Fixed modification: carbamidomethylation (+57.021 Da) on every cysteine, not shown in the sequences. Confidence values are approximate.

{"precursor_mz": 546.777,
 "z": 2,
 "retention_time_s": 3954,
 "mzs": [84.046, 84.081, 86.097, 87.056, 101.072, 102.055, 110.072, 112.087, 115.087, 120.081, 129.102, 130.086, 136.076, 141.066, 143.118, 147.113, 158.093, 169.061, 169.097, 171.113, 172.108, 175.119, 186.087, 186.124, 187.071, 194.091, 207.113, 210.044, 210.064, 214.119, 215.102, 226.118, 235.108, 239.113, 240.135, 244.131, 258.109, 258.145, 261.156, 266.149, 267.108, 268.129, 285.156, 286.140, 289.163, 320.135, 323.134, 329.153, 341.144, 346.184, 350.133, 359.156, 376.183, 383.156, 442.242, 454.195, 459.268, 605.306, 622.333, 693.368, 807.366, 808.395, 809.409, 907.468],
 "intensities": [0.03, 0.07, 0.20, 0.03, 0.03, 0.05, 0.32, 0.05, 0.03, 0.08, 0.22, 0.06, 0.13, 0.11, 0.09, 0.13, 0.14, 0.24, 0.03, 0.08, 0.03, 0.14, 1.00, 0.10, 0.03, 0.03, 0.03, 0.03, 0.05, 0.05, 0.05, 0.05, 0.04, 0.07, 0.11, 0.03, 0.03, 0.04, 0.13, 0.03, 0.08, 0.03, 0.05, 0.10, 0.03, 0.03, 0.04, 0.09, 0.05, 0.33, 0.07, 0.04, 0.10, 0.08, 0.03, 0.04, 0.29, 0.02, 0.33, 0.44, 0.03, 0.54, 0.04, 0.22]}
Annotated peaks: y1 at 175.119, y3 at 289.163, y4 at 346.184, y5 at 459.268, y6 at 622.333, y7 at 693.368, y8 at 808.395, y9 at 907.468, b2 at 186.087, b3 at 285.156, y4-NH3 at 329.153, y5-NH3 at 442.242, y6-NH3 at 605.306, b2-NH3 at 169.061, b3-NH3 at 268.129, b4-NH3 at 383.156, b5-NH3 at 454.195, a2 at 158.093, int LG-CO at 143.118, int LG at 171.113, int NV-CO at 186.124, int DA at 187.071, int AY-CO at 207.113, int NV at 214.119, int VD at 215.102, int AY at 235.108, int VDA at 286.140, int DAY at 350.133, immonium L/I at 86.097, immonium N at 87.056, immonium R-NH3 at 112.087, immonium Y at 136.076
Assignment: ANVDAYLGGGR [0.99]
Modifications: none | Formula: C46H73N15O16 | Calculated monoisotopic mass: 1091.5360 Da | Explained intensity: 70% | Protein: Aggrecan core protein (CELE_T23E7.2, H2KZS2) | Position in protein: 786-796 | Protein's organism: Caenorhabditis elegans

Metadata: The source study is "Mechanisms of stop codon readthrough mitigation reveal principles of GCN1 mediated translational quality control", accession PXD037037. Species listed for the study: Caenorhabditis elegans and Homo sapiens. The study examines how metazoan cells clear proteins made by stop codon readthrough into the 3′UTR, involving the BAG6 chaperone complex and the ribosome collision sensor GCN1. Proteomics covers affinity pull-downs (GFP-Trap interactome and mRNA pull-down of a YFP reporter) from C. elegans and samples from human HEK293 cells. Protein digestion was performed with trypsin. Fragmentation: HCD; instrument: Q Exactive HF.